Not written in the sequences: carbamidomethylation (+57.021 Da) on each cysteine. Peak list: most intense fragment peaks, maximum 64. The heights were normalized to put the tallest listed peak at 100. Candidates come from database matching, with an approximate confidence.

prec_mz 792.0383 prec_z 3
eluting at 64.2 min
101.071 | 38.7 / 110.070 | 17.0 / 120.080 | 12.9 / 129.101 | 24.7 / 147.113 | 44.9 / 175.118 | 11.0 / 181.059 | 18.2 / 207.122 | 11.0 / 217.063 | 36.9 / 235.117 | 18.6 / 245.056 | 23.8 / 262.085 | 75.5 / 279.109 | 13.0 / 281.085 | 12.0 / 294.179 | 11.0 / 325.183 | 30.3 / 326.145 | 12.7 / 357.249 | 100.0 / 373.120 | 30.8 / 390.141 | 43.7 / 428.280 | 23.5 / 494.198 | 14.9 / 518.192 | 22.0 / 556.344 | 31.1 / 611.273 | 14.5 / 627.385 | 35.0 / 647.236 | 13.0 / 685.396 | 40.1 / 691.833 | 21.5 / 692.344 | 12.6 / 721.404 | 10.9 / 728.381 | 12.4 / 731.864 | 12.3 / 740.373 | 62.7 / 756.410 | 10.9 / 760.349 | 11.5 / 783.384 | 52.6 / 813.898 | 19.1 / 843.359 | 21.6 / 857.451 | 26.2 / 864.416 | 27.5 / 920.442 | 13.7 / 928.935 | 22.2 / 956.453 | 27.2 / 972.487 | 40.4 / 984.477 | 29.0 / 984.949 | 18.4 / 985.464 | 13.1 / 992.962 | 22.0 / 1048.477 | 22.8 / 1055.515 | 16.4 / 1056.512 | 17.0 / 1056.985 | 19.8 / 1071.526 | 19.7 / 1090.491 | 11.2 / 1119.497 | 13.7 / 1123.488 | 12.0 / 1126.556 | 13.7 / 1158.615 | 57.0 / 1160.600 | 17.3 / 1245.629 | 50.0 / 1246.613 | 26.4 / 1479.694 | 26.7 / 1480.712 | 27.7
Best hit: M(ox)NQQETFPHSSVDTEAGAAPLK, 0.99
Chemical formula: C100H156N28O37S
Error: +1.0 ppm
Intensity explained: 53%
Backbone bonds with an ion: 14 of 21
Protein match: Succinoglycan biosynthesis protein (pssC, Q1MD36)
Species: Rhizobium johnstonii
Stretches of unproven order: M1-N2, Q4-E5, P8-H9, S11-V12, D13-T14, G17-A18, P20-L21
Matched peaks:
- imm Q, 101.07
- imm H, 110.07
- imm F, 120.08
- y(1)-H2O, 129.10
- y(1), 147.11
- int PH-CO, 207.12
- int PH, 235.12
- b(2)-NH3, 245.06
- b(2), 262.09
- b(3)-CH4SO, 326.15
- y(3), 357.25
- b(3)-NH3, 373.12
- b(3), 390.14
- y(4), 428.28
- y(6), 556.34
- y(7), 627.39
- b(5), 647.24
- y(15)-NH3++, 731.86
- y(15)++, 740.37
- y(8), 756.41
- y(16)++, 813.90
- y(18)-NH3++, 920.44
- y(10), 972.49
- y(19)-NH3++, 984.48
- y(12), 1158.62
- y(13), 1245.63

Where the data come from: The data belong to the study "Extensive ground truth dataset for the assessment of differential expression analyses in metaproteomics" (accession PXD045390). Proteolysis: trypsin. The fragmentation method was HCD, and the measurements were made on Orbitrap Exploris 480.